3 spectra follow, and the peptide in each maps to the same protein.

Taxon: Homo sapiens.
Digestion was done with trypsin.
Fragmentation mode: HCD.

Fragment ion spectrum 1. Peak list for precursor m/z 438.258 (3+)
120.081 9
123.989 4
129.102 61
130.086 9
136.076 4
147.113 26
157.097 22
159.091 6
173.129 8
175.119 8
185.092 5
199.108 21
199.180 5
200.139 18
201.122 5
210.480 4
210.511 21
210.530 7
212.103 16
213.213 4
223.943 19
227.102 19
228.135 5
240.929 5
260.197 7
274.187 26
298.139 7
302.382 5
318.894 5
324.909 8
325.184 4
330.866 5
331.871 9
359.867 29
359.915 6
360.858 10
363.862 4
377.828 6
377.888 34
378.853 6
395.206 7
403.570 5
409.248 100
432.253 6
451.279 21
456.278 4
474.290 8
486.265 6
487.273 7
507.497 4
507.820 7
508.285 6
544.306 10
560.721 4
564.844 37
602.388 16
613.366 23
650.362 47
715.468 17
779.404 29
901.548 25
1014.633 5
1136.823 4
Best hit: SPNLWLKDVLK
Conf.: 99%
Fragment assignments: 409.248 (y10^3+) | 129.102 (y1-H2O) | 564.844 (y9^2+) | 147.113 (y1) | 901.548 (y7) | 613.366 (y10^2+) | 157.097 (a2) | 451.279 (y7^2+) | 715.468 (y6) | 602.388 (y5) | 130.086 (y1-NH3) | 474.290 (y4) | 507.820 (y8^2+) | 260.197 (y2) | 432.253 (precursor-H2O^3+) | 159.091 (W immonium) | 185.092 (b2) | 1014.633 (y8) | 325.184 (internal PNL) | 456.278 (y4-H2O)

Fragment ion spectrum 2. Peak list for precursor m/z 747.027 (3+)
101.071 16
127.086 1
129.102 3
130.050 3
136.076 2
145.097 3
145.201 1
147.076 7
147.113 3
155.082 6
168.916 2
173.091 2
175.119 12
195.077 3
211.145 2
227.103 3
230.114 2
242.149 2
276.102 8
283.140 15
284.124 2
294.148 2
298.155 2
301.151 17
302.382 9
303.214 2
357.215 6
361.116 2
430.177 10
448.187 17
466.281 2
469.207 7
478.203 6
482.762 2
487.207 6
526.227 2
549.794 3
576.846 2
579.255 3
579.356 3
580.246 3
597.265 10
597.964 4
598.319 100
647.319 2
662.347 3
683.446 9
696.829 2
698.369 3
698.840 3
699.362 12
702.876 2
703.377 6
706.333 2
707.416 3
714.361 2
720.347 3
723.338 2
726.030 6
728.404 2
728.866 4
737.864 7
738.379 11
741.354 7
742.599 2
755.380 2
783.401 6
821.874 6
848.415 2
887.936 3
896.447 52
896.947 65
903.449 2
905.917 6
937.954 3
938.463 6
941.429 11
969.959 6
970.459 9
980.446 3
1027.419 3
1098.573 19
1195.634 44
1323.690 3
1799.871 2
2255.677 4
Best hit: ATQM(+15.99)PEGGQGAPPMYQLYKR
Conf.: 99%
Fragment assignments: 598.319 (y9^2+) | 896.947 (y16^2+ iso1) | 896.447 (y16^2+) | 1195.634 (y9) | 1098.573 (y8) | 301.151 (b3) | 448.187 (b4) | 101.071 (Q immonium) | 283.140 (b3-H2O) | 175.119 (y1) | 430.177 (b4-H2O) | 970.459 (y17^2+ iso1) | 276.102 (internal QM(+15.99)) | 741.354 (precursor-NH3^3+) | 469.207 (internal PEGGQ) | 969.959 (y17^2+) | 783.401 (y14^2+) | 155.082 (b2-H2O) | 1323.690 (y11) | 887.936 (y16-NH3^2+) | 549.794 (y8^2+) | 1027.419 (b11-NH3) | 980.446 (b11-CH4SO) | 145.097 (a2) | 579.356 (y4) | 227.103 (internal PE) | 707.416 (y5) | 662.347 (y11^2+) | 526.227 (internal PEGGQG) | 242.149 (internal QL) | 230.114 (internal TQ) | 466.281 (y3) | 173.091 (b2) | 284.124 (b3-NH3) | 136.076 (Y immonium) | 303.214 (y2)

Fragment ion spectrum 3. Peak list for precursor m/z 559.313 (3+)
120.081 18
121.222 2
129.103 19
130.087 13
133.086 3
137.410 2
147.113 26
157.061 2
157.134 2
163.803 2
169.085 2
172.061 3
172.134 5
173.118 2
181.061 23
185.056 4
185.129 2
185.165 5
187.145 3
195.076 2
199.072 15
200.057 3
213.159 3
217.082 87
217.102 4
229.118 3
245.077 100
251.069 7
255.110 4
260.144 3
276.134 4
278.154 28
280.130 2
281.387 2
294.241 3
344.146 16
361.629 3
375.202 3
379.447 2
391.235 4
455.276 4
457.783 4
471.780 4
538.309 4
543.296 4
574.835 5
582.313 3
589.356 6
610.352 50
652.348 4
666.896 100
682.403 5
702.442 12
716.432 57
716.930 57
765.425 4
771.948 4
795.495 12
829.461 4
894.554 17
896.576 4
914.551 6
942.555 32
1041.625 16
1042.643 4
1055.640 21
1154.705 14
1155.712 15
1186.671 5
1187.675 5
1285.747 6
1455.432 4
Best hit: DEVLANRLLNFLMK
Conf.: 99%
Fragment assignments: 245.077 (b2) | 666.896 (y11^2+) | 217.082 (a2) | 716.432 (y12^2+) | 716.930 (y12^2+ iso1) | 610.352 (y10^2+) | 278.154 (y2) | 147.113 (y1) | 129.103 (y1-H2O) | 120.081 (F immonium) | 344.146 (b3) | 130.087 (y1-NH3) | 574.835 (y9^2+) | 185.165 (internal VL-CO) | 455.276 (internal LANR) | 391.235 (y3) | 652.348 (y5) | 765.425 (y6) | 538.309 (y4) | 771.948 (y13-H2O^2+) | 260.144 (y2-H2O) | 375.202 (internal LNF) | 213.159 (internal VL) | 229.118 (internal EV) | 185.129 (internal LA) | 157.134 (internal LA-CO)

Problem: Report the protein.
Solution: DNA-dependent protein kinase catalytic subunit (PRKDC, P78527).